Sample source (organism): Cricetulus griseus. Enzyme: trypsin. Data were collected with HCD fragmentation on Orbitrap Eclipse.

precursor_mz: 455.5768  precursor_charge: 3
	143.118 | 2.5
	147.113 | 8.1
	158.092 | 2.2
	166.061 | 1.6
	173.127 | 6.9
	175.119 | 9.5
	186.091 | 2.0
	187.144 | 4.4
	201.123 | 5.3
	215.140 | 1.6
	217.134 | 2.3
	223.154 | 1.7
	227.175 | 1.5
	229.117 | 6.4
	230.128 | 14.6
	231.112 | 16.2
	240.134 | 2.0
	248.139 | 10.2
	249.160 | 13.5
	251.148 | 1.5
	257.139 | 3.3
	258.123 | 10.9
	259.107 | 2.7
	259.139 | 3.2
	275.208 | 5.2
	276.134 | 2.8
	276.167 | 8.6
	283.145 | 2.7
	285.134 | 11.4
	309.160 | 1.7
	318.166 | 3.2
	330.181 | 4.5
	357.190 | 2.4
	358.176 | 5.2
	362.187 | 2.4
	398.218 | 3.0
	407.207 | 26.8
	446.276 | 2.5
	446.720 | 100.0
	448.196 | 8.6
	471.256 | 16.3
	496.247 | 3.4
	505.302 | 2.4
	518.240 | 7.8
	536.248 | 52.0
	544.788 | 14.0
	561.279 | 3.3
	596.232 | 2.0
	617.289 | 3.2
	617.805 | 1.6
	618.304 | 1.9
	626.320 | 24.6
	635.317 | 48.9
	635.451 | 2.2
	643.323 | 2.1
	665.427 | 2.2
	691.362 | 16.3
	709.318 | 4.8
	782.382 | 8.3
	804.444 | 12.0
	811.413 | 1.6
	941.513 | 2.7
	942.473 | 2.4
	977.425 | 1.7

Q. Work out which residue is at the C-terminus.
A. Residue: lysine (K).

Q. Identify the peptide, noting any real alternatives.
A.
- LYFHIGETEKK (confident)

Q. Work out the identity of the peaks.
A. 147.113 y_1, 249.160 a_2, 275.208 y_2, 309.160 y_5-NH3 2+, 357.190 b_6-H2O 2+, 398.218 internal FHI, 448.196 internal YFH, 471.256 y_8 2+, 505.302 y_4, 544.788 y_9 2+, 561.279 b_4, 617.805 y_10-NH3 2+, 618.304 y_10-NH3 2+ 13C, 626.320 y_10 2+, 691.362 y_6, 804.444 y_7, 941.513 y_8

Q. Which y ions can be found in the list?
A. y1, y2, y4, y6, y7, y8, y9 and y10.

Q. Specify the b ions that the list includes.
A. b4.

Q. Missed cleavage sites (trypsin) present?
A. After K10; 1 in total.

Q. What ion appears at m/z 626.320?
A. Peak m/z 626.320 -> y_10 2+: the last 10 residues (YFHIGETEKK), charge 2+.